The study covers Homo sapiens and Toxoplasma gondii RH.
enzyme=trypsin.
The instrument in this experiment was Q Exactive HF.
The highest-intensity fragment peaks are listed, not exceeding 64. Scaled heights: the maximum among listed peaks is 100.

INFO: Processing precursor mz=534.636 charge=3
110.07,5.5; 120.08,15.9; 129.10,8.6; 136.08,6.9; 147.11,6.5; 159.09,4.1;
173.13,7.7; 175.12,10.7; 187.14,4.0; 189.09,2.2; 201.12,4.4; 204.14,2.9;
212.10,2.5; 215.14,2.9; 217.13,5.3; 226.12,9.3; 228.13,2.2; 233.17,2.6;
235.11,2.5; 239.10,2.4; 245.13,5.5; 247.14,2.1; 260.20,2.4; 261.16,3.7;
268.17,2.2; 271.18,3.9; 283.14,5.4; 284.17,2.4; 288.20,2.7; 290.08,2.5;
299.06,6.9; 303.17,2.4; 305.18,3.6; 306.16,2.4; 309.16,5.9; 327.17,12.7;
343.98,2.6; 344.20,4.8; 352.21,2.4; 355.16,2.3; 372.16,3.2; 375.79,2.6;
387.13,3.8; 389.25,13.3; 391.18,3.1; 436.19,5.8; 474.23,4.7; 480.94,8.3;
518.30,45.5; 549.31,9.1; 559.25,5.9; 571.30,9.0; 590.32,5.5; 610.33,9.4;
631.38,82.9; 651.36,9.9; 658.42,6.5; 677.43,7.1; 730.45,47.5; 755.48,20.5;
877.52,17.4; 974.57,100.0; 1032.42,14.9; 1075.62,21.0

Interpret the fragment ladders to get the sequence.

The precursor at m/z 534.636 with charge 3+ has a neutral mass of 1600.886 Da.

Starting from water plus a proton (19.018), the y series reads from the C-terminus:
y1 175.12: +156.10 = R
y2 288.20: +113.08 = L/I
y3 389.25: +101.05 = T
y4 518.30: +129.05 = E
y5 631.38: +113.08 = L/I
y6 730.45: +99.07 = V
y7 877.52: +147.07 = F
y8 974.57: +97.05 = P
y9 1075.62: +101.05 = T
Intact peptide (MH+) less the final y ion: 526.27 = a gap (residues unknown)

Result: <gap 526.27>TPFVLETLR, incomplete where a mass is shown. L = Leu or Ile.

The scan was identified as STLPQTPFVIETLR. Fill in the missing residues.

The gap of 526.27 is STLPQ, calculated 526.275.
Total: 1600.882 Da calculated, 1600.886 Da from the precursor.

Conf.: high, 99%
Annotated peaks:
y1 +R 175.12
y2 +L 288.20
y3 +T 389.25
y4 +E 518.30
y5 +I 631.38
y6 +V 730.45
y7 +F 877.52
y8 +P 974.57
y9 +T 1075.62
b2 +ST 189.09
y2-NH3 271.18
b6-H2O 610.33
internal TL-CO 187.14
internal TL 215.14
internal PF-CO 217.13
internal PQ 226.12
internal PF 245.13
internal FV 247.14
internal PQT-H2O 309.16
internal PQT 327.17
internal PFV 344.20
imm(F) 120.08